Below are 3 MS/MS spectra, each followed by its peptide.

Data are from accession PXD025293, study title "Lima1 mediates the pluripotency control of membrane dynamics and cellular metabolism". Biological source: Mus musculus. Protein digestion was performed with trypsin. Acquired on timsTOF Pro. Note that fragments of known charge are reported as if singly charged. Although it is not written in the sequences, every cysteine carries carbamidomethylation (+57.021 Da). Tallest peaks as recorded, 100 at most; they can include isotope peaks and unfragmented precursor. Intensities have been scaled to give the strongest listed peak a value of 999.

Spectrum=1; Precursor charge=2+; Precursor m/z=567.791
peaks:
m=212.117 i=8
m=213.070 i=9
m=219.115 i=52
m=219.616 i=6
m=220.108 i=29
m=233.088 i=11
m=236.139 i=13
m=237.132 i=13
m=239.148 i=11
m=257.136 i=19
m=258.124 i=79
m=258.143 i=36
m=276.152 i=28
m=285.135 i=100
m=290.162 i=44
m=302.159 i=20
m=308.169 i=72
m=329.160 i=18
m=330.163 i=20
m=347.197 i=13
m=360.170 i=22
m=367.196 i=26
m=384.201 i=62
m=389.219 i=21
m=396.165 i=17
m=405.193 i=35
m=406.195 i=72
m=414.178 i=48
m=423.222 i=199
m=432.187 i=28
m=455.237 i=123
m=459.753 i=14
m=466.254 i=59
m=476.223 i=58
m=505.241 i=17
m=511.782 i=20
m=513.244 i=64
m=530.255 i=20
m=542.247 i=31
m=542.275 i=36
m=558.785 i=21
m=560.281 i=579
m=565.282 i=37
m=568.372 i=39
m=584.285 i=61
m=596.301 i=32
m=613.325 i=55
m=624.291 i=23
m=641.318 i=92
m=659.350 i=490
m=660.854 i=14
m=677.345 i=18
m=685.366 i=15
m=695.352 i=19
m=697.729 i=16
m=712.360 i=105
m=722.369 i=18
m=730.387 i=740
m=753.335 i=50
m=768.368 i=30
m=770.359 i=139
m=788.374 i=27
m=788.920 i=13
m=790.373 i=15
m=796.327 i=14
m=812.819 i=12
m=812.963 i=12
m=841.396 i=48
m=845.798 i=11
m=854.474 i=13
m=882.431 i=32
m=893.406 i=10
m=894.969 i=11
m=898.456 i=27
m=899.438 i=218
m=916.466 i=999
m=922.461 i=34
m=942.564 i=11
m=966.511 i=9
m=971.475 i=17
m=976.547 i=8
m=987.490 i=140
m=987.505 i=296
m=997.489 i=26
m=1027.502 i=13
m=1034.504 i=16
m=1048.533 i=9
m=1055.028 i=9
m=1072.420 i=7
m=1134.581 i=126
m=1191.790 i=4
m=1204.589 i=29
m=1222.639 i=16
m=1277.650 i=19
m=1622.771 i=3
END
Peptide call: FAWAVHFEK
Certainty: 99%
Monoisotopic mass: 1133.5658 Da
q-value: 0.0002
Peak labels:
219.115	b2
237.132	VH internal
258.124	AW internal
258.143	y2-H2O
276.152	y2
285.135	HF internal
308.169	AVH internal
329.160	AWA internal
384.201	VHF internal
396.165	HFE-H2O internal
405.193	b3
406.195	y3-NH3
414.178	HFE internal
423.222	y3
455.237	AVHF internal
476.223	b4
513.244	VHFE internal
542.275	y4-H2O
558.785	prec-H2O^2
560.281	y4
659.350	y5
712.360	b6
730.387	y6
898.456	y7-H2O
899.438	y7-NH3
916.466	y7
987.505	y8

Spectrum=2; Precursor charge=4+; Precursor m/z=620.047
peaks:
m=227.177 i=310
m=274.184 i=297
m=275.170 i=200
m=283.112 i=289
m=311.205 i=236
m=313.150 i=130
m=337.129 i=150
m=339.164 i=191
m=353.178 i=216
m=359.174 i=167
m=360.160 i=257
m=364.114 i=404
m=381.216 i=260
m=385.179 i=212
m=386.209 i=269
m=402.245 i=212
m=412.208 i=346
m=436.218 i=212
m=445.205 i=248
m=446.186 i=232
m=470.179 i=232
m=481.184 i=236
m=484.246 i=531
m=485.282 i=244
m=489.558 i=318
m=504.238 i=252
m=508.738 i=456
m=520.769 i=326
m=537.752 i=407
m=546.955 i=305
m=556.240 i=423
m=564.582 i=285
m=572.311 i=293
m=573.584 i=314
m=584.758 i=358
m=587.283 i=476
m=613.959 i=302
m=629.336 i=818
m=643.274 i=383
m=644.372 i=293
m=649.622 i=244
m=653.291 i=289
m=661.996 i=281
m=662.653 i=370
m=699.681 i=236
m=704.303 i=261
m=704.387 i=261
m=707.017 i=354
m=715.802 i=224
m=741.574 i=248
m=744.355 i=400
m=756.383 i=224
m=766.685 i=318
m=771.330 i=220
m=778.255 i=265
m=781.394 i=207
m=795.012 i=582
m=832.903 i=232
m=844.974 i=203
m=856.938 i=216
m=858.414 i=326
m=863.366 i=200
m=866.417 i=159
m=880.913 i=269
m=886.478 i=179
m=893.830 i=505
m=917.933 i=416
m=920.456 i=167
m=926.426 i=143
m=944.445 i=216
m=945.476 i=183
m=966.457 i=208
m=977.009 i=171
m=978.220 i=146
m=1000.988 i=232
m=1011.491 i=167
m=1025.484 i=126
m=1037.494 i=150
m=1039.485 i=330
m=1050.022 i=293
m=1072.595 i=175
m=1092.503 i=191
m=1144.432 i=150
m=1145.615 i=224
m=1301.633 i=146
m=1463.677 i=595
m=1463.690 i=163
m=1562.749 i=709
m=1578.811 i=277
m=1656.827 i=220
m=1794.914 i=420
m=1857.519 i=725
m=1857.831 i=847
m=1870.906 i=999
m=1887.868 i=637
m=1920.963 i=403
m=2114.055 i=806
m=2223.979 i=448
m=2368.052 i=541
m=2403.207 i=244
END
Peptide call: M[Oxidation]SEPLQNVVDHM[Oxidation]ANHLGVSPNR
Certainty: 90%
Monoisotopic mass: 2476.1587 Da
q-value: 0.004
Peak labels:
364.114	b3
386.209	y3
556.240	b5-H2O
572.311	y5
629.336	y6
1463.677	y13
1562.749	y14
1887.868	b17-H2O
2114.055	y19

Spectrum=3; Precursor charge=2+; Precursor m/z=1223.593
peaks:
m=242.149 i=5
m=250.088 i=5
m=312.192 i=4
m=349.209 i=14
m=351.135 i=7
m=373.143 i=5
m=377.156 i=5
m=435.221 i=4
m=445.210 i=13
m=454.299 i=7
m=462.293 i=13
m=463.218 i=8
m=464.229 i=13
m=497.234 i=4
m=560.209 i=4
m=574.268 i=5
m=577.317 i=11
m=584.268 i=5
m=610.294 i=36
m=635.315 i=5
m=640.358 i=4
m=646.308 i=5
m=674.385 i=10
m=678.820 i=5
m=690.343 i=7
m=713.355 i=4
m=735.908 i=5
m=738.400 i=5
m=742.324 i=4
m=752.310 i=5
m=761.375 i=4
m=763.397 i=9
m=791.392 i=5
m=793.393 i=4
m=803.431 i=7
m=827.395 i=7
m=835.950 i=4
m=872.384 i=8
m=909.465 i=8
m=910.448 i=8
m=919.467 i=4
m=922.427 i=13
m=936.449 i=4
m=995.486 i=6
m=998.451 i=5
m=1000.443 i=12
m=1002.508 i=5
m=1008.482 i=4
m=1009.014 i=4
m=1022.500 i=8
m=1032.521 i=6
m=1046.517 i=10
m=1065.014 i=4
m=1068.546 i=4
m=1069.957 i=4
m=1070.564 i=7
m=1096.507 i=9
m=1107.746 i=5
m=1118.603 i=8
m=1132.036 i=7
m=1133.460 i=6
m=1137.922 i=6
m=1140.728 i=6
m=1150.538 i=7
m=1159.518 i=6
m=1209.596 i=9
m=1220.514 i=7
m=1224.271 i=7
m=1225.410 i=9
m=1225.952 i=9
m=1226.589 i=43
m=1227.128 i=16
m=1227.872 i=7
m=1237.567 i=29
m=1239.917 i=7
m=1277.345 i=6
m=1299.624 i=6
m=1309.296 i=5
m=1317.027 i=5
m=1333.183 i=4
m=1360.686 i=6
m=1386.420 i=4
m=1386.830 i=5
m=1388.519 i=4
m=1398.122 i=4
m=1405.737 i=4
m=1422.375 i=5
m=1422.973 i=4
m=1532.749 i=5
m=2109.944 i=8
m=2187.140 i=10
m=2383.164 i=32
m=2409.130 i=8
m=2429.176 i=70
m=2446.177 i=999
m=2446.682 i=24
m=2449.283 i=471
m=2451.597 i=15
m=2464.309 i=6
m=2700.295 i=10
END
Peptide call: M[Oxidation]TTLFCINVLSEVCGQDITTK
Certainty: 90%
Monoisotopic mass: 2445.1590 Da
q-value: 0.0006
Peak labels:
349.209	y3
445.210	b4-H2O
462.293	y4
463.218	b4
577.317	y5
610.294	b5
752.310	b6-H2O
910.448	y16-NH3^2
922.427	y8
1032.521	b9-CH4SO
1096.507	b9
1150.538	y10
1209.596	b10
1237.567	y11
2446.177	prec